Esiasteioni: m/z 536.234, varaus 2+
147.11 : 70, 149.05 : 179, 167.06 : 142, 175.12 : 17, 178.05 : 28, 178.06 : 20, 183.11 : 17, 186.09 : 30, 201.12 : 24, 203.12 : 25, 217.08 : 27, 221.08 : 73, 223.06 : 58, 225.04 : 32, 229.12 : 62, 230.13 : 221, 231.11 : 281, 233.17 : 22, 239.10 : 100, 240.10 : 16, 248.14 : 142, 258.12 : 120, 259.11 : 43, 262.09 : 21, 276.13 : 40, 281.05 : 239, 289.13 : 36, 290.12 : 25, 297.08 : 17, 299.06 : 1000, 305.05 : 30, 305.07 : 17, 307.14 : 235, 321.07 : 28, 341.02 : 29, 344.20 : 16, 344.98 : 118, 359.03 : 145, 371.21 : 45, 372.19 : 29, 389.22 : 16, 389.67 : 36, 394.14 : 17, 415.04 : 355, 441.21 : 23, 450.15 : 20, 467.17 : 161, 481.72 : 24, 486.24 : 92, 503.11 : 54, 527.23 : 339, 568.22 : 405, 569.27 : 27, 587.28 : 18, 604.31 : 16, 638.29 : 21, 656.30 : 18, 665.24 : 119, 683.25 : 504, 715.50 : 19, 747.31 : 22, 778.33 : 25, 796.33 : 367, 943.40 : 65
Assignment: QFLDTC[+57.0215]C[+57.0215]K
Est. probability: 0.99
Monoisotopic mass: 1070.4525 Da
Matched intensity: 48%
Cleavages seen: 7 of 7
Source protein: Albumin (Alb, P07724)
Protein positions: 577-584
Protein's organism: Mus musculus
Precursor neutral mass: 1070.453 Da
Assigned peaks:
147.11 : 70 (y(1)), 149.05 : 179 (?), 167.06 : 142 (?), 175.12 : 17 (?), 178.05 : 28 (?), 178.06 : 20 (?), 183.11 : 17 (?), 186.09 : 30 (?), 201.12 : 24 (internal LD-CO), 203.12 : 25 (?), 217.08 : 27 (internal DT), 221.08 : 73 (?), 223.06 : 58 (?), 225.04 : 32 (?), 229.12 : 62 (internal LD), 230.13 : 221 (?), 231.11 : 281 (?), 233.17 : 22 (?), 239.10 : 100 (?), 240.10 : 16 (?), 248.14 : 142 (a(2)), 258.12 : 120 (b(2)-H2O), 259.11 : 43 (b(2)-NH3), 262.09 : 21 (internal TC[+57.0215]), 276.13 : 40 (b(2)), 281.05 : 239 (?), 289.13 : 36 (y(2)-H2O), 290.12 : 25 (y(2)-NH3), 297.08 : 17 (?), 299.06 : 1000 (?), 305.05 : 30 (?), 305.07 : 17 (?), 307.14 : 235 (y(2)), 321.07 : 28 (internal C[+57.0215]C[+57.0215]), 341.02 : 29 (?), 344.20 : 16 (?), 344.98 : 118 (?), 359.03 : 145 (?), 371.21 : 45 (b(3)-H2O), 372.19 : 29 (b(3)-NH3), 389.22 : 16 (b(3)), 389.67 : 36 (y(6)-H2O^2), 394.14 : 17 (?), 415.04 : 355 (?), 441.21 : 23 (?), 450.15 : 20 (y(3)-NH3), 467.17 : 161 (y(3)), 481.72 : 24 (?), 486.24 : 92 (b(4)-H2O), 503.11 : 54 (?), 527.23 : 339 (precursor-H2O^2), 568.22 : 405 (y(4)), 569.27 : 27 (?), 587.28 : 18 (b(5)-H2O), 604.31 : 16 (?), 638.29 : 21 (?), 656.30 : 18 (?), 665.24 : 119 (y(5)-H2O), 683.25 : 504 (y(5)), 715.50 : 19 (?), 747.31 : 22 (b(6)-H2O), 778.33 : 25 (y(6)-H2O), 796.33 : 367 (y(6)), 943.40 : 65 (y(7))

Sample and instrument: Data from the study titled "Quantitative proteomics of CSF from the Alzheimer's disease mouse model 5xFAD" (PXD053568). The sample analysed here came from Mus musculus. The sample was digested using trypsin. The instrument was Q Exactive HF, and the fragmentation method was HCD.